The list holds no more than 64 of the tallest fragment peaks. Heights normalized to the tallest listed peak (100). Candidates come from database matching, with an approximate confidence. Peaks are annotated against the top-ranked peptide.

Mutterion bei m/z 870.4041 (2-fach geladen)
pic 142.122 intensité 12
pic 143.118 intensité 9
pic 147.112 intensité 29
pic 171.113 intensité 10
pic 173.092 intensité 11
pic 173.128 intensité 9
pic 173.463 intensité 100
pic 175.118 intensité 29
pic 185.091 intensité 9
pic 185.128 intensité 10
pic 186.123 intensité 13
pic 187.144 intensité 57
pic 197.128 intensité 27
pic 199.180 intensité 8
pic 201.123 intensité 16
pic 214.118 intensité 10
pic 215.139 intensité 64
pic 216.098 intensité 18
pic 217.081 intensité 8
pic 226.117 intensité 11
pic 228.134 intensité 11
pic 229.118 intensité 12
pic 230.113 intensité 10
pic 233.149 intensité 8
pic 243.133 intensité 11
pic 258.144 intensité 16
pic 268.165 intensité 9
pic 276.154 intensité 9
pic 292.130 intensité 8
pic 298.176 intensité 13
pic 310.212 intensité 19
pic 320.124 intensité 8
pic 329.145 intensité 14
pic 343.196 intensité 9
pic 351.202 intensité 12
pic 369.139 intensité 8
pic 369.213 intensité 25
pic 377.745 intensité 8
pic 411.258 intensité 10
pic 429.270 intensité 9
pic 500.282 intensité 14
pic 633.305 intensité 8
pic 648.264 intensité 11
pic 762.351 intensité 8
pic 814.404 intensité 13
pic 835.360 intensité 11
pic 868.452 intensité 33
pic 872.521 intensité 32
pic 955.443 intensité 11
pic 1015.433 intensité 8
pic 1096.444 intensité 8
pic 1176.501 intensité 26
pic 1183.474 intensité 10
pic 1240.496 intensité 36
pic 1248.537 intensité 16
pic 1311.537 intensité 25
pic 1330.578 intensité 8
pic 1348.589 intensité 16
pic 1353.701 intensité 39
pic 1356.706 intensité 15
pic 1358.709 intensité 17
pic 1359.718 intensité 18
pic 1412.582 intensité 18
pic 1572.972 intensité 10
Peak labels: y1 +K 147.112, y7 835.360, y9 +NM(+15.99) 1096.444, y10 +S 1183.474, y11 +G 1240.496, y12 +A 1311.537, y13 +T 1412.582, b2 +IT 215.139, b4 +IT 429.270, y11-64 1176.501, y13-64 1348.589, b2-18 197.128, b3-18 310.212, b4-18 411.258, a2 187.144, int. AGS 216.098, int. TAG 230.113, int. ITAG 343.196
Best candidate: ITITAGSNM(+15.99)SEEDIDK
Estimated probability: 99%
Modified residues: oxidation on M9
Theoretical neutral mass: 1738.7931 Da
Precursor mass error: +0.3 ppm
Share of listed intensity explained: 36%
Backbone bonds with an ion: 8 of 15
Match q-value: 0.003
Measured neutral mass: 1738.794 Da
Termini: one end was not made by the enzyme
Residues the ladder does not order: I1-T2, N8-M9, S10-D15

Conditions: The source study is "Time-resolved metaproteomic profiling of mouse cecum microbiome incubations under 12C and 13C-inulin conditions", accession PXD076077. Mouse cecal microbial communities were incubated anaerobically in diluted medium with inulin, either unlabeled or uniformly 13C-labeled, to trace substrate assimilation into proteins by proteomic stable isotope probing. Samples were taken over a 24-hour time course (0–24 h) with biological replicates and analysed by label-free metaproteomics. Proteolysis: trypsin. The instrument in this experiment was Orbitrap Fusion; ions were fragmented by HCD.